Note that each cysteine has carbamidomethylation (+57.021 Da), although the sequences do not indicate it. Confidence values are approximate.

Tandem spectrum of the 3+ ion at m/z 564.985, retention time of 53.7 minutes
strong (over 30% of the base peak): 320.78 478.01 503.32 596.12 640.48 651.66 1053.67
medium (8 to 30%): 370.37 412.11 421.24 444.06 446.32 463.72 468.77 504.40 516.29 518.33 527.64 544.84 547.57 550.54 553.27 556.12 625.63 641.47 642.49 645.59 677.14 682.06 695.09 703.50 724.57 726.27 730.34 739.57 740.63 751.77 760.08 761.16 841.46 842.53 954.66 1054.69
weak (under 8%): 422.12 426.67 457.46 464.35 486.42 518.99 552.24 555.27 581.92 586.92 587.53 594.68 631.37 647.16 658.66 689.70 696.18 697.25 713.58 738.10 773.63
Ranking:
- TWRPATQLVHGGTLR	confident
Calculated monoisotopic mass: 1691.9220 Da; Share of listed intensity explained: 56%; Protein: O-succinylhomoserine sulfhydrylase (metZ, A0A8I2KH27); Location: 4-18; Taxon: Rhizobium leguminosarum; Observed mass: 1691.933 Da; Residues the ladder does not order: T1-R3, P4-T6, G12-L14
Peak labels:
320.78  y6 2+
370.37  y7 2+
421.24  b7 2+
446.32  y4
478.01  b8 2+
486.42  y5-NH3
503.32  y5
504.40  y5 isotope
527.64  b9 2+
586.92  b10-H2O 2+
596.12  b10 2+
625.63  y12 2+
640.48  y6
641.47  y6 isotope
703.50  y13 2+ or b13 2+
713.58  b6
739.57  y7
740.63  y7 isotope
760.08  b14 2+
841.46  b7
954.66  b8
1053.67  b9
1054.69  b9 isotope

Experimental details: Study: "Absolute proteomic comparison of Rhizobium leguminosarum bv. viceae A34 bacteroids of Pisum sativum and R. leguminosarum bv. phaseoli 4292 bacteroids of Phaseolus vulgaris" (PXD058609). Proteolysis: trypsin. Setup: LTQ Orbitrap, CID. Fragment masses are of low resolution, good to about 0.5 m/z.